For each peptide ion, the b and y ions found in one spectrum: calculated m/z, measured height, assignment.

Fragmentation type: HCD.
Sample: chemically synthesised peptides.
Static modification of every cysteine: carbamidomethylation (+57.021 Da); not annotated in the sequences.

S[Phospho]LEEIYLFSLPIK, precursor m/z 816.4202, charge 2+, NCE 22
	147.113(9) (y_1)
	281.090(12) (b_2)
	357.250(47) (y_3)
	410.132(20) (b_3)
	470.334(25) (y_4)
	539.175(25) (b_4)
	557.366(35) (y_5)
	652.259(19) (b_5)
	704.434(47) (y_6)
	815.322(5) (b_6)
	817.518(32) (y_7)
	928.406(5) (b_7)
	980.582(100) (y_8)
	1093.666(38) (y_9)
	1222.708(35) (y_10)
	1351.751(10) (y_11)

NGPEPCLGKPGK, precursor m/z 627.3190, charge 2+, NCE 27
	147.113(4) (y_1)
	172.072(5) (b_2)
	204.134(4) (y_2)
	269.124(9) (b_3)
	301.187(66) (y_3)
	398.167(25) (b_4)
	428.739(35) (y_8²⁺)
	486.303(15) (y_5)
	541.787(63) (y_10²⁺)
	570.298(46) (y_11²⁺)
	599.388(5) (y_6)
	655.250(2) (b_6)
	759.418(4) (y_7)
	768.334(4) (b_7)
	825.356(2) (b_8)
	856.471(100) (y_8)
	953.451(21) (b_9)
	985.514(5) (y_9)
	1050.504(1) (b_10)
	1082.566(7) (y_10)
	1107.525(1) (b_11)

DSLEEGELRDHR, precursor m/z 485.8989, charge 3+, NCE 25
	175.119(3) (y_1)
	203.066(15) (b_2)
	312.178(34) (y_2)
	316.150(3) (b_3)
	348.699(4) (y_5²⁺)
	441.731(15) (y_7²⁺)
	445.193(2) (b_4)
	506.252(40) (y_8²⁺)
	570.773(100) (y_9²⁺)
	627.315(61) (y_10²⁺)
	670.831(3) (y_11²⁺)

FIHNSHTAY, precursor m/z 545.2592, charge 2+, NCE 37
	182.081(100) (y_1)
	253.118(53) (y_2)
	261.160(26) (b_2)
	289.632(21) (y_5²⁺)
	354.166(8) (y_3)
	368.680(79) (b_6²⁺)
	398.219(76) (b_3)
	415.183(44) (y_7²⁺)
	419.204(42) (b_7²⁺)
	454.722(7) (b_8²⁺)
	471.725(3) (y_8²⁺)
	491.225(26) (y_4)
	512.262(16) (b_4)
	578.257(21) (y_5)
	599.294(26) (b_5)
	692.300(20) (y_6)
	736.353(16) (b_6)
	829.359(38) (y_7)
	908.437(1) (b_8)
	942.443(2) (y_8)

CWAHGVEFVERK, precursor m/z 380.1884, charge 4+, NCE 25
	147.113(34) (y_1)
	152.111(20) (y_2²⁺)
	266.166(10) (y_4²⁺)
	278.110(15) (b_4²⁺)
	303.214(7) (y_2)
	306.621(4) (b_5²⁺)
	339.700(29) (y_5²⁺)
	356.155(8) (b_6²⁺)
	367.533(26) (y_9³⁺)
	391.212(100) (y_10³⁺)
	404.222(7) (y_6²⁺)
	418.154(5) (b_3)
	420.677(29) (b_7²⁺)
	432.257(89) (y_3)
	453.239(24) (y_11³⁺)
	457.880(7) (b_11³⁺)
	482.267(47) (y_8²⁺)
	531.325(42) (y_4)
	550.796(16) (y_9²⁺)
	586.315(13) (y_10²⁺)
	678.393(14) (y_5)
	711.303(4) (b_6)
	807.436(12) (y_6)
	840.346(26) (b_7)